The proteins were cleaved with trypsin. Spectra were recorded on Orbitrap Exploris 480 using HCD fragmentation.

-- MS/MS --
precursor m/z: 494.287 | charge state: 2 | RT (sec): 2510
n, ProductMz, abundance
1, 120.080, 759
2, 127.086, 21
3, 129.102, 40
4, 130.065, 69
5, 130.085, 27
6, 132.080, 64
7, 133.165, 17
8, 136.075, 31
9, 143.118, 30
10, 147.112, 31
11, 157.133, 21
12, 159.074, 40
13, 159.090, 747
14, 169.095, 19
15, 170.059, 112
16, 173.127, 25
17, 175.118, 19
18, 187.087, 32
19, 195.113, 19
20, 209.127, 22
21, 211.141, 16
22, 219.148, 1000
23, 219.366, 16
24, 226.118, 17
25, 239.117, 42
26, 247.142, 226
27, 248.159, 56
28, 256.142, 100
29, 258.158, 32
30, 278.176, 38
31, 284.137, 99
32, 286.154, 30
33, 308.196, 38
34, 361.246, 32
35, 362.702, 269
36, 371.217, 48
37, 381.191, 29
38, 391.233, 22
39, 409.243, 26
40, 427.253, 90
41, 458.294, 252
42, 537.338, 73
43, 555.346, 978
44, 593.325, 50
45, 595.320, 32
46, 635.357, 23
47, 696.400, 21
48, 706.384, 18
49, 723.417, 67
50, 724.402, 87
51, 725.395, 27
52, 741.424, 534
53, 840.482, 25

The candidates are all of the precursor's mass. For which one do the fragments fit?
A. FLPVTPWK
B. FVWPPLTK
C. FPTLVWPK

B, FVWPPLTK.

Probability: 0.99
Identified fragments: {"immonium F": 120.080, "y1-H2O": 129.102, "y1-NH3": 130.085, "y1": 147.112, "immonium W": 159.090, "int. PP": 195.113, "int. PL": 211.141, "a2": 219.148, "b2": 247.142, "y2": 248.159, "int. WP-CO": 256.142, "int. VW-CO": 258.158, "y5(2+)": 278.176, "int. WP": 284.137, "int. VW": 286.154, "int. PPL": 308.196, "y3": 361.246, "y6-NH3(2+)": 362.702, "y6(2+)": 371.217, "int. WPP": 381.191, "int. PPLT": 409.243, "y4": 458.294, "y5-H2O": 537.338, "y5": 555.346, "y6-H2O": 723.417, "y6-NH3": 724.402, "y6": 741.424}